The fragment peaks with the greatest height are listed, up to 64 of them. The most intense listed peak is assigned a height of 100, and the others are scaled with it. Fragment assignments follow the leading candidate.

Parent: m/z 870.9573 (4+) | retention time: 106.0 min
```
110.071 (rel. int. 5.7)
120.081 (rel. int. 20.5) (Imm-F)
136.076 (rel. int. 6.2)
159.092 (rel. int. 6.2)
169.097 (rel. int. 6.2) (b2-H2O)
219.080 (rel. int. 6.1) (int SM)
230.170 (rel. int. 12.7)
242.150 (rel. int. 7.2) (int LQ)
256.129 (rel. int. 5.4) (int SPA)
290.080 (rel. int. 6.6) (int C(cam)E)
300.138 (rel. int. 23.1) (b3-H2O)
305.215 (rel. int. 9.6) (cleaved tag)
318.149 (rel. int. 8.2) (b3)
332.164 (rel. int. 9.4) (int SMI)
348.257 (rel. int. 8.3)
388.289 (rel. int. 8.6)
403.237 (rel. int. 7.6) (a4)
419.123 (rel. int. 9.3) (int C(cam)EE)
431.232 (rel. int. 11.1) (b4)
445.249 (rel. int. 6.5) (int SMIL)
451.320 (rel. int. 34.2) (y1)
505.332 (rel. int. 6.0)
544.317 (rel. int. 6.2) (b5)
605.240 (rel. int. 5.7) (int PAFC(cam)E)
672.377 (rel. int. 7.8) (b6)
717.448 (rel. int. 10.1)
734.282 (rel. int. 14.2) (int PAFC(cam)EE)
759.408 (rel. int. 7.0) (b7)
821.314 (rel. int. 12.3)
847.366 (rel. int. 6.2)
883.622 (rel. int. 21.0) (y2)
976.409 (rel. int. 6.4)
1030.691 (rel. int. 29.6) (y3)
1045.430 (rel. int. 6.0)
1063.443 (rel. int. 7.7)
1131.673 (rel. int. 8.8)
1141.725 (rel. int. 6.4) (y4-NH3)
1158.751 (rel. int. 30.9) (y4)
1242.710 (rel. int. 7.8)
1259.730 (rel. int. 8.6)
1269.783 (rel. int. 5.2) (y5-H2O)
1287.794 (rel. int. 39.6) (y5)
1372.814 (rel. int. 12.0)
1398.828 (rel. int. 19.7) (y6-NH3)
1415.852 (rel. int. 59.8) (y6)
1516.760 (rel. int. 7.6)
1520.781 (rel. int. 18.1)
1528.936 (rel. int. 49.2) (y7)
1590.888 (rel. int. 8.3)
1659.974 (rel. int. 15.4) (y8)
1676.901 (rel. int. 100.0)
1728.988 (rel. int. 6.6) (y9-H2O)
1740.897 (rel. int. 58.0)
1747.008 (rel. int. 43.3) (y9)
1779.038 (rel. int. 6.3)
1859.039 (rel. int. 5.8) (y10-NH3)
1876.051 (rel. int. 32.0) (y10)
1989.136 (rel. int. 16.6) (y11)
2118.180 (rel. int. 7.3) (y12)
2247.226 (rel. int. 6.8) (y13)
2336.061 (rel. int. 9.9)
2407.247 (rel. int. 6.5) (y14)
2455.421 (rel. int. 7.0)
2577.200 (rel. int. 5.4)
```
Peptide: VSMILQSPAFC(cam)EELESMIQEQFK(tmtpro)K(tmtpro) 99%
Modified residues: carbamidomethylation on C11, a TMTpro tag on K23 and a TMTpro tag on K24
Intensity explained: 63%
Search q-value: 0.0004
Protein: Alpha-adducin (Add1, Q63028)
Precursor neutral mass: 3479.800 Da
Residues the ladder does not order: V1-M3, P8-F10

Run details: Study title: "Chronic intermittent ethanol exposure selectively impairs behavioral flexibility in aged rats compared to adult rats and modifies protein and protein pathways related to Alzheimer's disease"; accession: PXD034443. Material from Rattus norvegicus was analysed. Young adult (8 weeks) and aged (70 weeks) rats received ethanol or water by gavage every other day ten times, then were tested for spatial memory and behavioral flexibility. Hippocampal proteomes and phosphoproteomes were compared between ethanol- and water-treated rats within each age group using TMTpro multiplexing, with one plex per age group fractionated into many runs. Experimental condition: material: hippocampus; time: young adult (8 weeks old at start); tmt mix: ethanol gavage and water gavage rats; fraction: 6. Digestion of the proteins employed trypsin. Data were collected on Q Exactive HF.